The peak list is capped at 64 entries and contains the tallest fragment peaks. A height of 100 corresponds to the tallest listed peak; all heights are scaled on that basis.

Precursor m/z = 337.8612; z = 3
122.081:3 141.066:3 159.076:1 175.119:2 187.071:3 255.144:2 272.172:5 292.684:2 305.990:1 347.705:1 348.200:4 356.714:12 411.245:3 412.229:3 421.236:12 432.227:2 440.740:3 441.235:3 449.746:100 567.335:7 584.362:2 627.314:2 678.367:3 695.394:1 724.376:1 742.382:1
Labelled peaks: y1 = 175.12; y2 = 272.17; y5 = 584.36; y5^2 = 292.68; y6^2 = 356.71; y7^2 = 421.24; y8^2 = 449.75; y2-NH3 = 255.14; y3-NH3 = 411.25; y5-NH3 = 567.34; y6-NH3 = 695.39; y6-NH3^2 = 348.20; y7-H2O^2 = 412.23; y8-H2O^2 = 440.74; y8-NH3^2 = 441.24; internal GE-CO = 159.08; internal GE = 187.07
Best match: LGEQGVRPR [very strong, 99%]
PTMs: none
Theoretical neutral mass: 1010.5621 Da
Explained intensity: 91%
Bond coverage: 6 of 8
From protein: Phosphoethanolamine/phosphocholine phosphatase (PHOSPHO1, Q8TCT1)
Residues: 79-87
Taxon: Homo sapiens
Observed mass: 1010.562 Da

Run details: Taxon: Homo sapiens. Fragmentation type: HCD.